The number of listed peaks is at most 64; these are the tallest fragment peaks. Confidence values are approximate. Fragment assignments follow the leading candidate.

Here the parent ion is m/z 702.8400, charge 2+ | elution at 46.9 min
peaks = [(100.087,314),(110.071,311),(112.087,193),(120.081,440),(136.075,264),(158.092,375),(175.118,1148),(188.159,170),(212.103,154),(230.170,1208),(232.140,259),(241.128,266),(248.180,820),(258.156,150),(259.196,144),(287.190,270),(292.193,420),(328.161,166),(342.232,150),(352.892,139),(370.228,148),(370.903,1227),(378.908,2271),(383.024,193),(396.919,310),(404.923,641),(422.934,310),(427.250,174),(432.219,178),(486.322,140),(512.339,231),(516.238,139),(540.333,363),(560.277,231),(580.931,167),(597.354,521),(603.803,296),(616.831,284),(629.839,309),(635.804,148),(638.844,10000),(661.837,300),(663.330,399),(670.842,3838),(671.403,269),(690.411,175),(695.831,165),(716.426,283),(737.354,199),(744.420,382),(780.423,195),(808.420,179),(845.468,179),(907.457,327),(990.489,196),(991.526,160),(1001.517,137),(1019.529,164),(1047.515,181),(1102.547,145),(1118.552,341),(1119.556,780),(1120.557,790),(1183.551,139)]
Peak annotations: {"y1": 175.118, "b1": 287.190, "b6": 808.420, "y1-NH3": 158.092, "y2-CH4SO": 258.156, "y4-CH4SO": 432.219, "y7-CH4SO": 737.354, "y9-CH4SO": 907.457, "b2-CH4SO": 370.228, "b3-CH4SO": 427.250, "b4-CH4SO": 540.333, "b5-CH4SO": 597.354, "b6-CH4SO": 744.420, "b7-CH4SO": 845.468, "b9-CH4SO": 1019.529, "a1": 259.196, "a6": 780.423, "p-CH4SO 2+": 670.842, "imm R-NH3": 112.087, "imm F": 120.081, "whole tag": 230.170}
Assignment: [+229.1629]-GM[+15.9949]GLGFTSSM[+15.9949]R (prob. 90%)
Mods: a TMT 6/10/11-plex tag on the N-terminus, oxidation on M2 and oxidation on M10
Theoretical neutral mass: 1403.6740 Da
Protein match: Arginine/serine-rich coiled-coil protein 2 (Rsrc2, A2RTL5)
Protein positions: 361-371
Protein's organism: Mus musculus
Order not fixed by the main ion series: M2-F6, T7-M10

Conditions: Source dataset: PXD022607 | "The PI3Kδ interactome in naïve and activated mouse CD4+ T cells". The sample derives from Mus musculus. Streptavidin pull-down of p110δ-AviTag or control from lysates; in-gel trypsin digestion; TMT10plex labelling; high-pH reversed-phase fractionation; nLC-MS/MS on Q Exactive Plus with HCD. Sample conditions: material: CD4+ T cell blasts; extract: streptavidin affinity purification; mixed: p110δ-AviTag vs control pull-down, unstimulated vs TCR-stimulated. Enzyme: trypsin. Spectra were recorded on Q Exactive Plus using HCD fragmentation.